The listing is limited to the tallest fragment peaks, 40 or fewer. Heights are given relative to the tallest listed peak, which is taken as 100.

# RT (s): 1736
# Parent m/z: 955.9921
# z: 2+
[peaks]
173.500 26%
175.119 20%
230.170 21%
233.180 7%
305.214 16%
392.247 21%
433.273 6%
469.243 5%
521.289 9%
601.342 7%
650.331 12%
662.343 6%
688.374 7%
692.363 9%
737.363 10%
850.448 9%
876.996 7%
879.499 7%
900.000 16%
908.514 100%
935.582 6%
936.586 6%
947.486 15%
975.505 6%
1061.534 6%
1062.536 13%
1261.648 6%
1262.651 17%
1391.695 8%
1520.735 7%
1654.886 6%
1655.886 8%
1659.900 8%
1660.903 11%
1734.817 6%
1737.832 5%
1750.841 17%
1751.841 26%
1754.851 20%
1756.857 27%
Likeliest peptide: (tmtpro)-SEESLSSQASGAGLQR
Probability correct: 99%
Molecular formula: C71[13C]7H132N22[15N]2O31
Mass error: +1.6 ppm
Bond coverage: 8 of 15
What each peak is:
175.119 y1+
305.214 cleaved tag
392.247 b1+
521.289 b2+
601.342 y6+
650.331 b3+
688.374 y7+
737.363 b4+
850.448 b5+
947.486 parent-NH3++
1061.534 y11+
1261.648 y13+

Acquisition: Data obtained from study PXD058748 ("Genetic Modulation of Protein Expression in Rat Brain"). The material is from Rattus norvegicus. Digestion was done with trypsin. Measured on Orbitrap Fusion (HCD).